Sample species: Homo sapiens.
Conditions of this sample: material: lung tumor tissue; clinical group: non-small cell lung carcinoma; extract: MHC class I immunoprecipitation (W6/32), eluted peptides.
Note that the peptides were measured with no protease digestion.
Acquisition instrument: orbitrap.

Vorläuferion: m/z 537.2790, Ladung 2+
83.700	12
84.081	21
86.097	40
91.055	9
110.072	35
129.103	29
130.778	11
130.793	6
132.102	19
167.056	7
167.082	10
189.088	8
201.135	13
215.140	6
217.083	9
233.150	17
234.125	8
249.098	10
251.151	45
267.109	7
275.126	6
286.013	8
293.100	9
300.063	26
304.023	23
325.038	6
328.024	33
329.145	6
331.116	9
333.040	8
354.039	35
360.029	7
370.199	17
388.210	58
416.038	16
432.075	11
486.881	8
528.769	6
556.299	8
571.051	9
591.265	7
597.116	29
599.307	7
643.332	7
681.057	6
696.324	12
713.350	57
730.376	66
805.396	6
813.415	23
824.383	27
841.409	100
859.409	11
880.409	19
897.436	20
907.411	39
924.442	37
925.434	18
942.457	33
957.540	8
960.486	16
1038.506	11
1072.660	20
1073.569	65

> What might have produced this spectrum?
LHHPNNQTL, probability 0.99

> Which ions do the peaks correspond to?
- Imm-L/I, 86.097
- Imm-H, 110.072
- y1, 132.102
- y2-H2O, 215.140
- y2, 233.150
- b2, 251.151
- int HH, 275.126
- b3-H2O, 370.199
- b3, 388.210
- prec-NH3++, 528.769
- b5, 599.307
- b6-NH3, 696.324
- b6, 713.350
- y7-H2O, 805.396
- a7, 813.415
- b7-NH3, 824.383
- b7, 841.409
- b8-H2O, 924.442
- b8-NH3, 925.434
- b8, 942.457

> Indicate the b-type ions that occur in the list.
b2, b3, b5, b6, b7 and b8.

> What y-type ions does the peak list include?
y1 and y2.

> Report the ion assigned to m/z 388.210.
Identity of m/z 388.210: b3 - the first 3 residues (LHH), charge 1+.

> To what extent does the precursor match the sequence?
By calculation the m/z is 537.2780, which means an error of +1.9 ppm.